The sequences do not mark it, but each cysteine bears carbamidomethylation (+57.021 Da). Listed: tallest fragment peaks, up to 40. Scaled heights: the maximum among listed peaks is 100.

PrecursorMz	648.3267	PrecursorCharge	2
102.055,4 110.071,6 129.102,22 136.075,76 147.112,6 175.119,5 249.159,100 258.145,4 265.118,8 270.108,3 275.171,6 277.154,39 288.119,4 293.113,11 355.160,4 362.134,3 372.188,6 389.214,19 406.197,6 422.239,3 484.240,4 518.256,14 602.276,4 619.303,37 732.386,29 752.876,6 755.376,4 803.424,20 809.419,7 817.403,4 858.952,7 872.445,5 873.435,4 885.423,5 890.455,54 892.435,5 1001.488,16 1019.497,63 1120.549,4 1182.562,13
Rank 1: LYESALTENQK (confidence 99%)
Theoretical neutral mass: 1294.6405 Da | Precursor error: -1.3 ppm | Intensity explained: 89% | Cleavages seen: 10 of 10 | Source protein: Protein phosphatase 1 regulatory subunit 12B (PPP1R12B, O60237) | Observed mass: 1294.639 Da | Order not fixed by the main ion series: none
Identified fragments:
a2+: 249.16
Y immonium: 136.08
y9+: 1019.50
y8+: 890.46
b2+: 277.15
y5+: 619.30
y6+: 732.39
y1-H2O+: 129.10
y7+: 803.42
y3+: 389.21
y9-H2O+: 1001.49
y4+: 518.26
y10+: 1182.56
YE internal: 293.11
YE-CO internal: 265.12
y3-NH3+: 372.19
y2+: 275.17
y1+: 147.11
b3+: 406.20
y8-H2O+: 872.45
E immonium: 102.06
y8-NH3+: 873.44
y2-NH3+: 258.15
y5-NH3+: 602.28
ESA internal: 288.12
ESA-H2O internal: 270.11

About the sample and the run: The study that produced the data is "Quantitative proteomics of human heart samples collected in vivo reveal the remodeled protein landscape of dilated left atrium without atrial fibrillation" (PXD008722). The biological material was derived from Homo sapiens. Recorded for this sample: material: right atrium biopsy; clinical group: mitral valve regurgitation; fraction: 4. Peptides were produced with trypsin as the protease. For these measurements the instrument was Q Exactive and fragmentation was done by HCD.